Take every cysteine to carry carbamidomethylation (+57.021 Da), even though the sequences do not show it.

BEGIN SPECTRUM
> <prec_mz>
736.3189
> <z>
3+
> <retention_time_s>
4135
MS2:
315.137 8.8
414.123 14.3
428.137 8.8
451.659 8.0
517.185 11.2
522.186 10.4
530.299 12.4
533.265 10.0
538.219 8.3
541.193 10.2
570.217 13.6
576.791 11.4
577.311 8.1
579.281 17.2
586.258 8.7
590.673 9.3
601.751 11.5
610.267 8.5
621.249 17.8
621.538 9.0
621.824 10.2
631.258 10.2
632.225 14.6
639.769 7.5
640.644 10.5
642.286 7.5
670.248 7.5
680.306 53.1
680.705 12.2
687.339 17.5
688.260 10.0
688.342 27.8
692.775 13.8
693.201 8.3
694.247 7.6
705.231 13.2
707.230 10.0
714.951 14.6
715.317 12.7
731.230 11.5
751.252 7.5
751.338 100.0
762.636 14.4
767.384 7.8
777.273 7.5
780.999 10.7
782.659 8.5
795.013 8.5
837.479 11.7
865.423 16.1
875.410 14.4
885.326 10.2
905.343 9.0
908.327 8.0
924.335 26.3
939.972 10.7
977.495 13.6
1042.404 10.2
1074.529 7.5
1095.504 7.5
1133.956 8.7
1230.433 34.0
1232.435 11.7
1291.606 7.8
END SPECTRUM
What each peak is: b5-H2O (428.137), b6 (517.185), y4 (533.265), y5 (680.306), y6-CH4SO (687.339), b8 (751.252), y6 (751.338), y8 (977.495), b12 (1230.433)
Top candidate: GADSDASM[Oxidation]TAFCLIAM[Oxidation]QETR
Chance of being right: 90%
Modified residues: oxidation on M8 and oxidation on M16 | Protein match: Complement C3-like (LOC116042833, A0A8C9WYS2) | Neutral mass: 2205.935 Da | Order not shown by the fragments: G1-A6, S7-M8, T9-C12, Q17-R20

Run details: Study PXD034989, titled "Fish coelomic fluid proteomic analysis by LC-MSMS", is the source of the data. The peptides come from proteins digested with trypsin. Data acquired on timsTOF Pro.